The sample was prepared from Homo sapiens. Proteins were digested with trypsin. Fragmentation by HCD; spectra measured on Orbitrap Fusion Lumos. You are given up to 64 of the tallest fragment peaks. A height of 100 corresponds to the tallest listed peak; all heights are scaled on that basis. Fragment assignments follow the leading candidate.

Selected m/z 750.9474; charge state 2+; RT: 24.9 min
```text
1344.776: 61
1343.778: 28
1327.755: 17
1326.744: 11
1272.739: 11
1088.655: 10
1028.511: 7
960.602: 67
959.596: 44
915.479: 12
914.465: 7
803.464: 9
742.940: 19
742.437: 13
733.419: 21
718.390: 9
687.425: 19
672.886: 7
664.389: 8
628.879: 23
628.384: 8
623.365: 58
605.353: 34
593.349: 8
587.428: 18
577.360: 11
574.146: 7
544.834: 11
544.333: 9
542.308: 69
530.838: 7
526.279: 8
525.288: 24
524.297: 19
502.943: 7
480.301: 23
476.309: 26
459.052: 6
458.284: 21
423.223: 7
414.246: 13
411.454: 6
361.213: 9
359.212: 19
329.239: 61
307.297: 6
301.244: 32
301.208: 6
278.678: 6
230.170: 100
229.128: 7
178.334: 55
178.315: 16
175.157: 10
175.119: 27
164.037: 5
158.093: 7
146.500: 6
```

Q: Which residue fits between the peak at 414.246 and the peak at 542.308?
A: The match is glutamine (Q): gap 128.062, residue mass 128.059.

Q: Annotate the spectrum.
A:
175.119: y1 +R
414.246: y4 +PAA
542.308: y5 +Q
914.465: y9
587.428: b1 +[+229.1629]-K[+229.1629]
959.596: b5
480.301: b5++
544.333: b6++ +Q
628.384: b8++ +PA
158.093: y1-NH3
229.128: y2-NH3
525.288: y5-NH3
742.437: precursor-NH3++
230.170: cleaved tag
544.834: b6++ iso1
742.940: precursor-NH3++ iso1

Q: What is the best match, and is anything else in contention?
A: [+229.1629]-K[+229.1629]LSGDQPAAR
Confidence in the match: strong

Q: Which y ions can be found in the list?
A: y1, y4, y5 and y9.

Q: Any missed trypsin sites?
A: It contains 1, located after K1.